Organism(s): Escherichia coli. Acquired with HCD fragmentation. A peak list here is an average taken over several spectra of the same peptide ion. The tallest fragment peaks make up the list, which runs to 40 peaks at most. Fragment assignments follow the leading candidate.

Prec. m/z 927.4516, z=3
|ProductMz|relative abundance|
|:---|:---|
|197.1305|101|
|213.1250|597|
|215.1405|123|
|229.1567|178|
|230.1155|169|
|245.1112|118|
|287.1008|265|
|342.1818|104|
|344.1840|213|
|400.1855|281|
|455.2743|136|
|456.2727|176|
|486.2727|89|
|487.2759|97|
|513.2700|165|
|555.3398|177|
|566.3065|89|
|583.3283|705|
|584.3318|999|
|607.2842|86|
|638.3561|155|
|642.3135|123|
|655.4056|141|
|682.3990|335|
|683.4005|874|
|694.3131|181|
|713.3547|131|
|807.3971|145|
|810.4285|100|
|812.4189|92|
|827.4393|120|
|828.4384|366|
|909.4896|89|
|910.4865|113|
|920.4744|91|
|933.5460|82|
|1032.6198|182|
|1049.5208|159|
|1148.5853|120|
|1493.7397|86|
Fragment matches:
607.2842  y5
694.3131  y6 +S
807.3971  y7 +I
920.4744  y8 +L
1049.5208  y9 +E
1148.5853  y10 +V
1493.7397  y13 +MDV
287.1008  b2 +[+43.0058]-DQ
400.1855  b3 +I
513.2700  b4 +I
642.3135  b5 +E
713.3547  b6 +A
812.4189  b7 +V
Best candidate: [+43.0058]-DQIIEAVAAM[+15.9949]SVMDVVELISAMEEK (85%); or [+43.0058]-DQIIEAVAAMSVM[+15.9949]DVVELISAMEEK (15%)
Positional isomers that this scan does not fully resolve.
Mods: carbamylation on the N-terminus and oxidation on M10
Theoretical neutral mass: 2779.3330 Da
Bond coverage: 13 of 24
Taxon: Escherichia coli
Residues whose order the peaks leave open: D1-Q2, A8-V12, M13-V15, A21-K25